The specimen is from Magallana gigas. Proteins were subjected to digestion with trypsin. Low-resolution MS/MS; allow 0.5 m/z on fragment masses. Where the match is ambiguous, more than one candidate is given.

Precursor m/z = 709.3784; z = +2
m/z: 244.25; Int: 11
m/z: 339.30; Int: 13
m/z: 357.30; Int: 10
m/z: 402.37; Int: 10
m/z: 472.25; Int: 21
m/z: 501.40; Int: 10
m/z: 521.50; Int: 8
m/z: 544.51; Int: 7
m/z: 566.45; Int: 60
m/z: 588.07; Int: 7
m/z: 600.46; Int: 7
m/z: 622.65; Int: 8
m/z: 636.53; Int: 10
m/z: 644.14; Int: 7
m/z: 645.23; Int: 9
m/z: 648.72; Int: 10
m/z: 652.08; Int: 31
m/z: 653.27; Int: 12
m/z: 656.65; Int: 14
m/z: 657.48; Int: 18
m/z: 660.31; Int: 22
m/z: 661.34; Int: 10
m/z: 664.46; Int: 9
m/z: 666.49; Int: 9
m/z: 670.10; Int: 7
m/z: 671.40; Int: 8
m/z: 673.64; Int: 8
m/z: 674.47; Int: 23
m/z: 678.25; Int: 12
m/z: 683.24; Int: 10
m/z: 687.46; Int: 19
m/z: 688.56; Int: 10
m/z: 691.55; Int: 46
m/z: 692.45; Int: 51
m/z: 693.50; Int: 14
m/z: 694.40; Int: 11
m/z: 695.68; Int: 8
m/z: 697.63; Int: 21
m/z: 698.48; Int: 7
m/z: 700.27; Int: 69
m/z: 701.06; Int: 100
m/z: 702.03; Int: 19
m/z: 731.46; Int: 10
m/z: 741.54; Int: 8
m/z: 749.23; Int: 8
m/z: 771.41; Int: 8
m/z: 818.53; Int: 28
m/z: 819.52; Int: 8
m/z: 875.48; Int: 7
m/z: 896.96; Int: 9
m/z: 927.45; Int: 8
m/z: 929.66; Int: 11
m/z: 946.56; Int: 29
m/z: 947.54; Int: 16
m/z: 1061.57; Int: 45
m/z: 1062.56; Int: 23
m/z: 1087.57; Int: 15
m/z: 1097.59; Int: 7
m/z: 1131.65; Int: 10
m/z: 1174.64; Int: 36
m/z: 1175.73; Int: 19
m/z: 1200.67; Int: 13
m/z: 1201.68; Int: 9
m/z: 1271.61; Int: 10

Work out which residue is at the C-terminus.
Lysine (K).

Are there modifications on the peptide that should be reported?
Negative.

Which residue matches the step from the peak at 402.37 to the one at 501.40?
The distance between the peaks is 99.03, which fits the residue mass of valine (V), 99.07.

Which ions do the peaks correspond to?
b2 at 244.25 | b3-H2O at 339.30 | b3 at 357.30 | y4 at 402.37 | b4 at 472.25 | y5 at 501.40 | b10++ at 544.51 | y11++ at 588.07 | b5 at 600.46 | b12++ at 636.53 | y12++ at 652.08 | b6 at 687.46 | b6 isotope at 688.56 | parent-H2O++ at 700.27 | y7 at 731.46 | b7-NH3 at 771.41 | y8 at 818.53 | y8 isotope at 819.52 | y9 at 946.56 | y9 isotope at 947.54 | y10 at 1061.57 | y10 isotope at 1062.56 | b10 at 1087.57 | y11 at 1174.64 | y11 isotope at 1175.73 | b11 at 1200.67 | b11 isotope at 1201.68 | b12 at 1271.61

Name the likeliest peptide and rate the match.
DKLDQSTEVALAK
Est. probability: 0.99

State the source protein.
Radial spoke head protein 4-like protein A (CGI_10022074, K1RSP5), residues 79 to 91 (other genes whose proteins hold it: 2).